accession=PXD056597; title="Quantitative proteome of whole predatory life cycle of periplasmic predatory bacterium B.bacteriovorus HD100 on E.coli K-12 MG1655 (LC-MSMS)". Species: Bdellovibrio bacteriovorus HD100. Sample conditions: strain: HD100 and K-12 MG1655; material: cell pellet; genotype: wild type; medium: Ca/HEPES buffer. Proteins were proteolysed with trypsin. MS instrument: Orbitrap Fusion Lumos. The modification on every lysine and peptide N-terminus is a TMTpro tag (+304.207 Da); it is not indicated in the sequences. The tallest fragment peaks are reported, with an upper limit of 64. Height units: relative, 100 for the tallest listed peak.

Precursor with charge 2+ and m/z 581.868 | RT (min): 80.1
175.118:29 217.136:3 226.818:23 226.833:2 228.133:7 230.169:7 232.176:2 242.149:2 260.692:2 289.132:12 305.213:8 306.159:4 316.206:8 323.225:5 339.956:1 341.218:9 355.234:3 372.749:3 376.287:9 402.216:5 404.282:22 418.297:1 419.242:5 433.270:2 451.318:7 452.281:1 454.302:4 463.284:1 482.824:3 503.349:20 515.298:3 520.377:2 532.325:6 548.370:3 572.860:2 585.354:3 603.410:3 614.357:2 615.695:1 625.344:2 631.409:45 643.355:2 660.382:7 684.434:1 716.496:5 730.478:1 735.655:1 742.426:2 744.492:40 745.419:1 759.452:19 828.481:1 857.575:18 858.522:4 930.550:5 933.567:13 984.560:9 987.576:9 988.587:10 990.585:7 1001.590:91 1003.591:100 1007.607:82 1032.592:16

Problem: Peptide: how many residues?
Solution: The peptide is 7 residues long.

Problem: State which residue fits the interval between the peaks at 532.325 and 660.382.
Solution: gap=128.057; residue=glutamine (Q); residue mass=128.059

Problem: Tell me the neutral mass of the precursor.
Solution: 1161.721 Da, which is the difference m/z − 1.00728 multiplied by 2.

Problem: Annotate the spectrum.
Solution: y(1) at 175.118; y(2) at 306.159; y(3) at 419.242; y(4) at 532.325; y(5) at 660.382; y(6) at 759.452; b(1) at 404.282; b(2) at 503.349; b(3) at 631.409; b(4) at 744.492; b(5) at 857.575; y(2)-NH3 at 289.132; y(3)-NH3 at 402.216; y(4)-NH3 at 515.298; y(5)-NH3 at 643.355; y(6)-NH3 at 742.426; a(1) at 376.287; a(3) at 603.410; a(4) at 716.496; precursor-H2O 2+ at 572.860; internal VQL at 341.218; internal QLL at 355.234; internal VQLL at 454.302; intact tag at 305.213

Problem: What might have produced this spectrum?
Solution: {"VVQLLMR": "near certain"}

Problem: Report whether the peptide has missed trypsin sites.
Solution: It has none.